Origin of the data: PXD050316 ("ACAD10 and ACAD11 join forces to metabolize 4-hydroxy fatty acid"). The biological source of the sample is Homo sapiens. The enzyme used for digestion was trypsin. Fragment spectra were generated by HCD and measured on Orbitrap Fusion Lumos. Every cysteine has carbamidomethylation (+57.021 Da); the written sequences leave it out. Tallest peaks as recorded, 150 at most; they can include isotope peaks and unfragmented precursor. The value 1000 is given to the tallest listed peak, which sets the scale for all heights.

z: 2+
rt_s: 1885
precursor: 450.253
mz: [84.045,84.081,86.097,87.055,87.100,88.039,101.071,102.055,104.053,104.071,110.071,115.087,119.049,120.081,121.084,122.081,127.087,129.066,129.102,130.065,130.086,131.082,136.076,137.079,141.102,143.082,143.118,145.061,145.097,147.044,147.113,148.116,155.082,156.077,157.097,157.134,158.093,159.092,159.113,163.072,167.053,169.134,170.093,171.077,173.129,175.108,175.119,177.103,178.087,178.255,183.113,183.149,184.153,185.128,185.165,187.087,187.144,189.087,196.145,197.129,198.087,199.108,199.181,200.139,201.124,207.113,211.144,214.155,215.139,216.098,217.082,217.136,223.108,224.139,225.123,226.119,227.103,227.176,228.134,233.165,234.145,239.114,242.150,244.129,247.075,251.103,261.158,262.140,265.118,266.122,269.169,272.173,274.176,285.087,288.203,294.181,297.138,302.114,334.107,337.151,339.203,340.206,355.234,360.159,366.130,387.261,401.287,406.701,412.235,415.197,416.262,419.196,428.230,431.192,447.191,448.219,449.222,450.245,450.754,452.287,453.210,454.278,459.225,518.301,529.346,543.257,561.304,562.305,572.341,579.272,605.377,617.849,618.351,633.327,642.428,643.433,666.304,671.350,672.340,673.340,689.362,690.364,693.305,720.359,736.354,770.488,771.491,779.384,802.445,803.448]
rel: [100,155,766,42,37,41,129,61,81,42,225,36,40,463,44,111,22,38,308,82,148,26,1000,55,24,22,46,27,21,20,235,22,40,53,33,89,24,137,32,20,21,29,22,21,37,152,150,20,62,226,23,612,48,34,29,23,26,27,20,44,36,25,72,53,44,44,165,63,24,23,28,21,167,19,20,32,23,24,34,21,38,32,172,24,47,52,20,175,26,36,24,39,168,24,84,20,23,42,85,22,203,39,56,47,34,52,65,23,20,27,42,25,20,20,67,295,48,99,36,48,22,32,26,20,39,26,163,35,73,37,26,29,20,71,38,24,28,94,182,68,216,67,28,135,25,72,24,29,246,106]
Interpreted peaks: 147.113: y1 +K, 262.140: y2 +D, 448.219: y3 +W, 561.304: y4 +I, 689.362: y5 +Q, 802.445: y6 +L, 211.144: b2 +PL, 339.203: b3 +Q, 452.287: b4 +I, 129.102: y1-18, 130.086: y1-17, 244.129: y2-18, 431.192: y3-17, 671.350: y5-18, 672.340: y5-17, 183.149: a2, 355.234: internal-LQI, 415.197: internal-IWD, 428.230: internal-QIW, 543.257: internal-QIWD, 84.045: immonium Q-17, 84.081: immonium K-17, 86.097: immonium L/I, 88.039: immonium D, 101.071: immonium Q, 159.092: immonium W, 87.100: immonium L/I isotope, 148.116: y1 isotope, 184.153: a2 isotope, 340.206: b3 isotope, 449.222: y3 isotope, 562.305: y4 isotope, 673.340: y5-17 isotope, 690.364: y5 isotope, 803.448: y6 isotope
Peptide: PLQIWDK [99%]
Explained intensity: 43% | Source protein: Cilia- and flagella-associated protein 20 (CFAP20, Q9Y6A4) | Taxon: Homo sapiens | Measured neutral mass: 898.491 Da